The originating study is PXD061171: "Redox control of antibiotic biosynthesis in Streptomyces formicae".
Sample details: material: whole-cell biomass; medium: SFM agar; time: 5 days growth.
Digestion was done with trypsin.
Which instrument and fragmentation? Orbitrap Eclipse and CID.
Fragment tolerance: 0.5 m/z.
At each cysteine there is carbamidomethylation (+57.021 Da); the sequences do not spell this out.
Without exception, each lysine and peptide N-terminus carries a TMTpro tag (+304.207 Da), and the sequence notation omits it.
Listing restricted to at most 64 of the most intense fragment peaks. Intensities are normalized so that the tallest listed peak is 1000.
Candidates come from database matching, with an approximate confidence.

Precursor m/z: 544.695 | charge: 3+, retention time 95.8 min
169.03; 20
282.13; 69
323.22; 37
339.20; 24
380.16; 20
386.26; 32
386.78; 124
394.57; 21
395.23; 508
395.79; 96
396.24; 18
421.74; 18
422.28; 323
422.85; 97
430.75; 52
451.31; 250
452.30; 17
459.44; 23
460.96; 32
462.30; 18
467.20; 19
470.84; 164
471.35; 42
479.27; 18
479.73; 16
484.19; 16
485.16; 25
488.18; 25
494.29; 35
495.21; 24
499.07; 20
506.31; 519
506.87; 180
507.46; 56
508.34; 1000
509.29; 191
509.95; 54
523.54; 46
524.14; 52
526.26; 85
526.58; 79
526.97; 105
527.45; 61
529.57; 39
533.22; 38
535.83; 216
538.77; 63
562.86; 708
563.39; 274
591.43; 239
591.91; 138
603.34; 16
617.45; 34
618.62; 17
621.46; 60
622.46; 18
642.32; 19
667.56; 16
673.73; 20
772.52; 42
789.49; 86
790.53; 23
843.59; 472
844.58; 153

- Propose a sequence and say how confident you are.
  LAAVLAPALGK (99%)

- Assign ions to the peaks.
  386.78 → b5++
395.23 → y5++
422.28 → b6++
430.75 → y6++
451.31 → y1
452.30 → y1 M+1
470.84 → b7++
506.31 → b8++
508.34 → y2
509.29 → y2 M+1
562.86 → b9++
591.43 → b10++
621.46 → y3
622.46 → y3 M+1
772.52 → b5
789.49 → y5
790.53 → y5 M+1
843.59 → b6
844.58 → b6 M+1

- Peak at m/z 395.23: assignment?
  m/z 395.23 represents y5++, namely the last 5 residues (PALGK), charge 2+.

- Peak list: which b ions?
  b5, b6, b7, b8, b9 and b10.

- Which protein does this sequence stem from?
  3-carboxy-cis,cis-muconate cycloisomerase (KY5_6723, A0A291QJ53), residues 391 to 401.

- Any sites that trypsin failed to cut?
  Zero missed sites.